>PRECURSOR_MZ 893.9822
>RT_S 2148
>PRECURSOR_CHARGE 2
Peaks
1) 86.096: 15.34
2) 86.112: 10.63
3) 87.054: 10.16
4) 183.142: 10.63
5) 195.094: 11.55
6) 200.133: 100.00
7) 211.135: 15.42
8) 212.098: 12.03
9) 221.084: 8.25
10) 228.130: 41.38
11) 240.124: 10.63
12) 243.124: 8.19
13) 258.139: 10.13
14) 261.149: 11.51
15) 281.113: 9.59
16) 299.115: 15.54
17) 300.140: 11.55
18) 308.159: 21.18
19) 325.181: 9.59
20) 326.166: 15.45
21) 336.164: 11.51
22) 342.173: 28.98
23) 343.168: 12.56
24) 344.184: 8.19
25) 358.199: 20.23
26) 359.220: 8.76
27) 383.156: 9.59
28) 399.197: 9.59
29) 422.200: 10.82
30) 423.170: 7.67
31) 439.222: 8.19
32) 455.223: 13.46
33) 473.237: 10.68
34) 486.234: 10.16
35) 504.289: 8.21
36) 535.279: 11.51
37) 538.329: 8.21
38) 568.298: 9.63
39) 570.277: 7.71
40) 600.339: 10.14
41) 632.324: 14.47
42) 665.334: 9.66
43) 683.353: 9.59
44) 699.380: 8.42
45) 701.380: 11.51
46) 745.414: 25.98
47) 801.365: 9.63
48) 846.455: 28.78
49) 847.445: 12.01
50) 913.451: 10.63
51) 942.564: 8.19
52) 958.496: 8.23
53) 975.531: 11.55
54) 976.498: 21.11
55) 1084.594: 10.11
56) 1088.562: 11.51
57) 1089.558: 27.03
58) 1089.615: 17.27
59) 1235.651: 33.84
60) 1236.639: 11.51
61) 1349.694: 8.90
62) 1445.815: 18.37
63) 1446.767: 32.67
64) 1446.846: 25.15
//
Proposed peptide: [Carbamidomethyl]-GINPLFLETLENLEK
Assignment confidence: likely, 70%
What each peak is: y10 = 1235.651, b3 = 342.173, y7 = 846.455, y6 = 745.414, y12 = 1445.815, L/I immonium = 86.096, y5 = 632.324, b5-NH3 = 535.279, y9 = 1088.562, b4-NH3 = 422.200, a1 = 87.054, int. PLFLE = 600.339, b6 = 699.380, int. LET = 344.184, b4 = 439.222

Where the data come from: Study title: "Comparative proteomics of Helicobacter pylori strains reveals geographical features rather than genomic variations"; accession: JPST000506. Experimental condition: organism: Helicobacter pylori. Proteins were subjected to digestion with trypsin.